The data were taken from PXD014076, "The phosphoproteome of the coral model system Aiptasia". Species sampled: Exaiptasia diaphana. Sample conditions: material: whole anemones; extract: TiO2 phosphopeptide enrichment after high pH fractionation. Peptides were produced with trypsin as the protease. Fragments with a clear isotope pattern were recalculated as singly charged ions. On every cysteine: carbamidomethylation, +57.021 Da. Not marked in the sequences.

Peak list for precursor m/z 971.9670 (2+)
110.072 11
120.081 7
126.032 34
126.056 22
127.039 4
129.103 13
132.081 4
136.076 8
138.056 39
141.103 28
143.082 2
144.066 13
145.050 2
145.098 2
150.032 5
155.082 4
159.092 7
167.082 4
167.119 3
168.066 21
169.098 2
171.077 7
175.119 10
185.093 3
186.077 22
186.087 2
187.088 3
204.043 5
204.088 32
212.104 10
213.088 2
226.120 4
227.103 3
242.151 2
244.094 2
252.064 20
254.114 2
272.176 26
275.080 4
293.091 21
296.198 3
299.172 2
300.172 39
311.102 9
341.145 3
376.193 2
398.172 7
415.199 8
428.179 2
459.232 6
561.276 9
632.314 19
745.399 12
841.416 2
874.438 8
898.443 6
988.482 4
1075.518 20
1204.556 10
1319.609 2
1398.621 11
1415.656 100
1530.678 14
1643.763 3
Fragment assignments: immonium W 159.09; y1 175.12; DP-CO internal 185.09; AN internal 186.09; PN internal 212.10; DP internal 213.09; NE internal 244.09; a2 272.18; IAN internal 299.17; b2 300.17; PNE internal 341.15; y3 376.19; WLD internal 415.20; PNES internal 428.18; y5 561.28; y6 632.31; y7 745.40; y8 874.44; y9 988.48; y10 1075.52; y11 1204.56; y13-NH3 1398.62; y13 1415.66; y14 1530.68; y15 1643.76
Sequence: IWLDPNESNEIANANSR
Certainty: 0.99
Molecular formula: C82H127N25O30; Precursor mass error: +0.7 ppm; Precursor neutral mass: 1941.919 Da; Residues whose order the peaks leave open: I1-W2, P5-N6, N13-A14, N15-S16